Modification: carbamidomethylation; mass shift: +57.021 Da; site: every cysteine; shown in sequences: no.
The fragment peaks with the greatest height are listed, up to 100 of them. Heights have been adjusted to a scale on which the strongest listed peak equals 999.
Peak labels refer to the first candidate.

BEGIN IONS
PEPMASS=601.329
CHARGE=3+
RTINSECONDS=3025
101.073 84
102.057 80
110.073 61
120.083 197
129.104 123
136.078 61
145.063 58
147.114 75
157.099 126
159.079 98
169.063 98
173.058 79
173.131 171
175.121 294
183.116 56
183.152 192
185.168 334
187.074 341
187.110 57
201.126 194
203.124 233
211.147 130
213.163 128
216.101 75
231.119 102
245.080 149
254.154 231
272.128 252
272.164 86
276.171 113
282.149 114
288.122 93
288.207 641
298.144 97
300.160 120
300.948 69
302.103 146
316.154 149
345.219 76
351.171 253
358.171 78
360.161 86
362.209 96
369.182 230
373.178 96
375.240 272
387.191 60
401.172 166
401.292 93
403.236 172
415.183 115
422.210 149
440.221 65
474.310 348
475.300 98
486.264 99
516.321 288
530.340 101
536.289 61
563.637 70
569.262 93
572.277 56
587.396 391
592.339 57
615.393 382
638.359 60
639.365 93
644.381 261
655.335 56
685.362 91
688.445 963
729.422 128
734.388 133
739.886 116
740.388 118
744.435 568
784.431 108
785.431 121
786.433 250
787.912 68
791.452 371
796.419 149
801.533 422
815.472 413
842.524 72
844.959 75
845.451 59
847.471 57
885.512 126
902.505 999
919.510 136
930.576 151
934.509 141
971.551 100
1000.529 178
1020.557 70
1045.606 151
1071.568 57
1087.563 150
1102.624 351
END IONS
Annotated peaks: 175.121 is y(1), 288.207 is y(2), 375.240 is y(3), 734.388 is y(7), 847.471 is y(8), 934.509 is y(9), 1071.568 is y(10), 536.289 is y(10)²⁺, 739.886 is y(13)²⁺, 796.419 is y(14)²⁺, 844.959 is y(15)²⁺, 563.637 is y(15)³⁺, 211.147 is b(2), 787.912 is y(14)-NH3²⁺, 183.152 is a(2), 110.073 is imm(H), 136.078 is imm(Y), 740.388 is y(13)²⁺ M+1
What it could be: {"IPILMYHSISTGNSLR": "90%"}
Mods: none; Monoisotopic mass: 1800.9556 Da; Share of listed intensity explained: 16%; Precursor neutral mass: 1800.965 Da; Stretches of unproven order: L4-Y6, S10-N13
Probably co-isolated: VGDELTLVVTR (2+, m/z 601.35): 157.099 is b(2), 272.128 is b(3), 276.171 is y(2), 401.172 is b(4), 474.310 is y(4), 587.396 is y(5), 688.445 is y(6), 801.533 is y(7), 930.576 is y(8), 1045.606 is y(9), 1102.624 is y(10)

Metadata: The sample: material: bacterial cells; medium: meat simulation medium; time: exponential growth phase. Enzymatic digestion was performed using trypsin. The instrument was Q Exactive HF-X, and the fragmentation method was HCD.